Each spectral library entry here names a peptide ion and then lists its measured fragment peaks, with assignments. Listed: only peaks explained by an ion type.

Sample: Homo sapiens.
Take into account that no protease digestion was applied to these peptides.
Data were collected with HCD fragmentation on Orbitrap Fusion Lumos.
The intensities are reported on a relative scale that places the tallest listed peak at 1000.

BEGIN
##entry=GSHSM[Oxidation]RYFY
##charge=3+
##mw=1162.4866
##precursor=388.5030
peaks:
[136.076] 1000 immonium Y | [120.081] 421 immonium F | [182.081] 365 y1 | [336.648] 291 b6(2+)
[110.071] 192 immonium H | [418.180] 124 b7(2+) | [225.098] 104 int. SH | [282.120] 73 b3
[264.109] 59 b3-H2O | [327.642] 50 b6-H2O(2+)
END
Confidence: 99%

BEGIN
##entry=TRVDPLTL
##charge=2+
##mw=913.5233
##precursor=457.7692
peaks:
[472.251] 1000 b4 | [682.388] 959 b6 | [233.149] 500 y2 | [654.393] 490 a6
[569.304] 490 b5 | [132.102] 289 y1 | [765.425] 237 b7-H2O | [783.435] 175 b7
[215.139] 140 y2-H2O | [425.276] 123 y4-H2O | [448.764] 110 parent-H2O(2+) | [392.221] 99 b7(2+)
[285.156] 77 b5(2+) | [312.191] 62 int. PLT | [755.441] 59 a7 | [328.223] 38 y3-H2O
[241.130] 36 b2-NH3
END
Confidence: 98%

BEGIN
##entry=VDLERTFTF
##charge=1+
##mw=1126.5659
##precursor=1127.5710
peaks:
[913.478] 1000 y7 | [671.351] 174 y5 | [1109.562] 142 parent-H2O | [613.330] 120 b5
[654.325] 63 y5-NH3 | [962.492] 58 b8 | [328.187] 54 b3 | [697.352] 50 b6-NH3
[596.304] 46 b5-NH3 | [457.230] 46 b4 | [934.499] 45 a8 | [497.237] 43 y4-H2O
[585.337] 42 a5 | [249.123] 39 y2-H2O | [243.134] 35 int. LE | [399.236] 31 int. LER
[1110.548] 29 parent-NH3 | [895.464] 29 y7-H2O | [120.081] 29 immonium F | [800.393] 28 y6
END
Confidence: 99%

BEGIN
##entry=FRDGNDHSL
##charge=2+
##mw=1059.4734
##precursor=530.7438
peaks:
[705.295] 1000 b6 | [521.738] 913 parent-H2O(2+) | [465.196] 764 b8(2+) | [421.681] 644 b7(2+)
[110.071] 418 immonium H | [456.192] 219 b8-H2O(2+) | [842.353] 209 b7 | [219.134] 181 y2
[590.269] 90 b5 | [356.192] 88 y3 | [120.081] 81 immonium F
END
Confidence: 99%

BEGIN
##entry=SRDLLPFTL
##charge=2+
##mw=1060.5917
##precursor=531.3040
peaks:
[585.336] 1000 b5 | [829.457] 586 b7 | [233.150] 314 y2 | [801.462] 270 a7
[132.102] 182 y1 | [557.341] 181 a5 | [459.260] 154 y4-H2O | [341.698] 147 b6(2+)
[930.503] 140 b8 | [120.081] 121 immonium F | [346.176] 118 int. PFT | [245.128] 107 int. PF
[477.271] 106 y4 | [217.133] 103 int. PF-CO | [472.251] 94 b4 | [912.493] 92 b8-H2O
[215.139] 76 y2-H2O | [522.300] 74 parent-H2O(2+) | [902.508] 58 a8 | [328.166] 46 int. PFT-H2O
[465.756] 41 b8(2+) | [362.208] 37 y3-H2O | [359.167] 34 b3
END
Confidence: 99%